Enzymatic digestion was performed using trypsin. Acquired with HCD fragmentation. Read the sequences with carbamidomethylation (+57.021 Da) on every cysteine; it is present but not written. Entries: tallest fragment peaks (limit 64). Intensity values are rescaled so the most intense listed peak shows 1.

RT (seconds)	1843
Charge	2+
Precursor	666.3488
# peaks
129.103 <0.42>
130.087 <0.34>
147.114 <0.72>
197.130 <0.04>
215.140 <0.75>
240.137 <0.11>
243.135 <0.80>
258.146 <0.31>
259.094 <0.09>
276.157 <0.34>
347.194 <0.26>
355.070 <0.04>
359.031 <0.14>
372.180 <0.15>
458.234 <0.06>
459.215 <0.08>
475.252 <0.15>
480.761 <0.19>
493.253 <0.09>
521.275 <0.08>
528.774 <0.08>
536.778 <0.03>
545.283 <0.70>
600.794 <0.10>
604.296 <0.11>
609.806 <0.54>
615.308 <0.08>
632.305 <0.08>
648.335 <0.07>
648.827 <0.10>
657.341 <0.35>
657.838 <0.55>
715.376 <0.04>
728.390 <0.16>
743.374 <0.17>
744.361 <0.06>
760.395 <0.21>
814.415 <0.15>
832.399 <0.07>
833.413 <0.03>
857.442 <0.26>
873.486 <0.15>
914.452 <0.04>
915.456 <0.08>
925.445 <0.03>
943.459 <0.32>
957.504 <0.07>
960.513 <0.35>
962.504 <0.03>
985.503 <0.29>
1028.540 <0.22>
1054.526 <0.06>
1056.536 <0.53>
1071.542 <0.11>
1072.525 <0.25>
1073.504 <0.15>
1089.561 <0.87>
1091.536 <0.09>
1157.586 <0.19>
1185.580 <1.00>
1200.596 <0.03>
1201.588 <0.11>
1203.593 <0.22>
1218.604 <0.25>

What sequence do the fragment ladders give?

For the precursor at m/z 666.3488 in charge state 2+, the neutral mass is 1330.683 Da.

y ions: C-terminus first, starting mass water plus a proton (19.018):
y1 147.114: +128.096 = K
y2 276.157: +129.043 = E
y3 347.194: +71.037 = A
y4 475.252: +128.058 = Q
y5 604.296: +129.044 = E
y6 760.395: +156.099 = R
y7 873.486: +113.091 = L/I
y8 960.513: +87.027 = S
y9 1089.561: +129.048 = E
y10 1218.604: +129.043 = E
Going from the last y ion to the whole peptide (MH+): 113.09 = L/I

b fragments, read from the N-terminus, starting with one proton (1.007):
b2 243.135: +242.128 = perhaps E + L/I, or K + N (order unknown)
b3 372.180: +129.045 = E
b4 459.215: +87.035 = S
b6 728.390: +269.175 = perhaps L/I + R (order unknown)
b7 857.442: +129.052 = E
b8 985.503: +128.061 = Q
b9 1056.536: +71.033 = A
b10 1185.580: +129.044 = E
From: last b ion; to: whole peptide (MH+ - H2O); difference: 128.10 = K

matched_peptide = LEESLREQAEK; calculated_mass = 1330.673 Da. The mass differences alone cannot distinguish L from I.

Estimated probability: 99%
Assigned peaks:
147.114: y(1) +K
276.157: y(2) +E
347.194: y(3) +A
475.252: y(4) +Q
604.296: y(5) +E
760.395: y(6) +R
873.486: y(7) +L
960.513: y(8) +S
480.761: y(8)^2
1089.561: y(9) +E
545.283: y(9)^2
1218.604: y(10) +E
609.806: y(10)^2
243.135: b(2) +LE
372.180: b(3) +E
459.215: b(4) +S
728.390: b(6) +LR
857.442: b(7) +E
985.503: b(8) +Q
493.253: b(8)^2
1056.536: b(9) +A
528.774: b(9)^2
1185.580: b(10) +E
129.103: y(1)-18
130.087: y(1)-17
258.146: y(2)-18
458.234: y(4)-17
743.374: y(6)-17
1071.542: y(9)-18
1072.525: y(9)-17
1200.596: y(10)-18
1201.588: y(10)-17
600.794: y(10)-18^2
215.140: a(2)
957.504: a(8)
1028.540: a(9)
1157.586: a(10)
657.341: precursor-18^2
657.838: precursor-17^2
259.094: int(EE)